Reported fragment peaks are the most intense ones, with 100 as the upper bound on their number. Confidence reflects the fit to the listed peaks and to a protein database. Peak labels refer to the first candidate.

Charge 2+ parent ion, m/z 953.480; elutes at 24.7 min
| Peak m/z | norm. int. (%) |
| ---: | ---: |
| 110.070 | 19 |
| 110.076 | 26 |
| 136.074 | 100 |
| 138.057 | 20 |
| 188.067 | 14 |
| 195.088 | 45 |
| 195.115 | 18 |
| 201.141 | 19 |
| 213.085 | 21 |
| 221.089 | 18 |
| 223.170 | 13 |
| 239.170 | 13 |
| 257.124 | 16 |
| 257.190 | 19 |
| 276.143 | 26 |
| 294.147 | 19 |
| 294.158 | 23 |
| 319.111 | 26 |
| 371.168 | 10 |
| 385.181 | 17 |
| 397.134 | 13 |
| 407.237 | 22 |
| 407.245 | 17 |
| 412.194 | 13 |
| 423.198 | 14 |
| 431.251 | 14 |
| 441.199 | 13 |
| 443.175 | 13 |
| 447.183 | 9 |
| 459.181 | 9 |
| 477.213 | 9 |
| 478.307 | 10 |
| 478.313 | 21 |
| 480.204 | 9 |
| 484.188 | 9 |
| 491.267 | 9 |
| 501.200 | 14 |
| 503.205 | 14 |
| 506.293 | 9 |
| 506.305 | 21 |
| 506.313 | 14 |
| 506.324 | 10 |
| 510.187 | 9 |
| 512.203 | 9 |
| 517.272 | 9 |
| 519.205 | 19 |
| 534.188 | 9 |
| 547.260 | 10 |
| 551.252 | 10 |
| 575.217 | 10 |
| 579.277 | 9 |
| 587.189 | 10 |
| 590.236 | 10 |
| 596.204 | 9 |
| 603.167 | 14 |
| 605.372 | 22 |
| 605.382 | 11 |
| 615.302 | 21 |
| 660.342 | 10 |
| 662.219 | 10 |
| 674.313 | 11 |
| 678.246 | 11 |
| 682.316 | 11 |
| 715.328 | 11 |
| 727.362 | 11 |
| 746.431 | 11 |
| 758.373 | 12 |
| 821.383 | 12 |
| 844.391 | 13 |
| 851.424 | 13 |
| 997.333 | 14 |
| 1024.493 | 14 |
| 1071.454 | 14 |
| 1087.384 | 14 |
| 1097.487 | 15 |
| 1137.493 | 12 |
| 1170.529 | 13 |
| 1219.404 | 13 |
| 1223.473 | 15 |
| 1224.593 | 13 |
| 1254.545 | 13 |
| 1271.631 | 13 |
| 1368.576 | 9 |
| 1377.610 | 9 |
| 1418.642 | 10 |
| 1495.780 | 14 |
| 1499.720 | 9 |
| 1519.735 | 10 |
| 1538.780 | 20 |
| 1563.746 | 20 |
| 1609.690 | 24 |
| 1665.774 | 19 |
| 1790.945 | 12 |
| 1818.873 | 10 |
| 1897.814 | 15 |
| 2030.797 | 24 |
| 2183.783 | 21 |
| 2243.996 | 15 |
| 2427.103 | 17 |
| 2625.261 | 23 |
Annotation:
y5+: 682.316
y8+ +DLN: 1024.493
y13+: 1499.720
b2+ +HG: 195.088
b3+ +V: 294.158
b4+ +L: 407.237
b5+ +V: 506.305
b6+ +V: 605.372
b15+: 1538.780
b16++ +Y: 851.424
b3-H2O+: 276.143
a5+: 478.313
imm H: 110.070
imm Y: 136.074
Top candidate: HGVLVVGYGDLNGKEYW (high)
Chemical formula: C89H128N22O25
Source protein: Cathepsin S (CTSS, P25774)
Position in protein: 278-294
Taxon: Homo sapiens
Measured neutral mass: 1904.945 Da
Order taken from the database: H1-G2, G7-G9, D10-N12, G13-E15

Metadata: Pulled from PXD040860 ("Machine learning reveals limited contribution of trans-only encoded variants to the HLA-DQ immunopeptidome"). Organism of origin: Homo sapiens. Was there a digestion step? No, the peptides were measured without protease treatment. Instrument = TripleTOF 5600.